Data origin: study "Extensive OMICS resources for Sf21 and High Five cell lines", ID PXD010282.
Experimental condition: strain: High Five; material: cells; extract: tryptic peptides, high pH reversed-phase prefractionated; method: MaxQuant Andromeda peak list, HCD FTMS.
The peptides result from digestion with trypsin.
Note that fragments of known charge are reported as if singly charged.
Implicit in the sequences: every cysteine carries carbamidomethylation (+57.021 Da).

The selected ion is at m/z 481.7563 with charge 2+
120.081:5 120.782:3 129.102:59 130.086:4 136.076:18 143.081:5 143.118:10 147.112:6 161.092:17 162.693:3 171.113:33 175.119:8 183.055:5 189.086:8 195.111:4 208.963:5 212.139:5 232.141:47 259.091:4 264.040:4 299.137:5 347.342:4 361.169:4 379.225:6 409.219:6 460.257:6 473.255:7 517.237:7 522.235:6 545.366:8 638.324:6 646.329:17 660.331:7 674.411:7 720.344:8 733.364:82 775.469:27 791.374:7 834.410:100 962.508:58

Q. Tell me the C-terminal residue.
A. The residue is arginine (R).

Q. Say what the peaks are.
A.
  175.119 y1
  232.141 y2
  460.257 y4
  646.329 y5
  733.364 y6
  834.410 y7
  212.139 b2-H2O
  962.508 precursor
  161.092 internal TS-CO
  189.086 internal TS

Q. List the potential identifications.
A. {"KTSWLDGR": 0.99}

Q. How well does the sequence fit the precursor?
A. The calculated m/z equals 481.7563; accordingly, the error equals -0.1 ppm.

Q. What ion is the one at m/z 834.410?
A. m/z 834.410 is due to y7, that is, the last 7 residues (TSWLDGR), charge 1+.